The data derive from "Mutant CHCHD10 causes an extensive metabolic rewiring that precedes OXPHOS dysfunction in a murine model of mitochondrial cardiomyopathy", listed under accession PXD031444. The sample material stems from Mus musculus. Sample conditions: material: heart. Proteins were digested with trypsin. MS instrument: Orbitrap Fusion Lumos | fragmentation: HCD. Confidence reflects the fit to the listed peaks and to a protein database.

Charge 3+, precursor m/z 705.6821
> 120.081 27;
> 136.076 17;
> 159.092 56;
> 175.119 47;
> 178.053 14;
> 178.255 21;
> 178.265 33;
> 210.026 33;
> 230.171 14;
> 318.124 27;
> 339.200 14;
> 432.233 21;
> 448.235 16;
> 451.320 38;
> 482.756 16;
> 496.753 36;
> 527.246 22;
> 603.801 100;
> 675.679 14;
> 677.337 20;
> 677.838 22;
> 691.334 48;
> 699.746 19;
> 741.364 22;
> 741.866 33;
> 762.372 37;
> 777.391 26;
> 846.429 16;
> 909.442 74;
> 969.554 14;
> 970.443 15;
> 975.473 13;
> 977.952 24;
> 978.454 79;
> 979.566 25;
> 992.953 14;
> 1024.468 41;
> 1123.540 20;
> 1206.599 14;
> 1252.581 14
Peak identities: 120.081: F immonium, 159.092: W immonium, 175.119: y1, 318.124: y2-NH3, 339.200: b3^2, 432.233: b5^2, 448.235: y3, 496.753: b6^2, 603.801: b8^2, 677.337: b9^2, 677.838: b9^2 M+1, 691.334: y5, 741.364: b11^2, 741.866: b11^2 M+1, 762.372: y6, 846.429: b5-NH3, 909.442: y7, 975.473: b6-NH3, 1024.468: y8, 1123.540: y9, 1206.599: b8, 1252.581: y10
Match: (tmtpro)-RSEGEEVDFAGWLC(cam)R
Estimated probability: 0.99
Modifications: a TMTpro tag on the N-terminus and carbamidomethylation on C14
Elemental formula: C85[13C]7H140N24[15N]2O29S
Monoisotopic mass: 2114.0176 Da
Precursor error: +3.3 ppm
Explained intensity: 62%
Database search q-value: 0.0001
From protein: Dual specificity mitogen-activated protein kinase kinase 2 (Map2k2, Q63932)
Organism: Mus musculus
Neutral mass: 2114.024 Da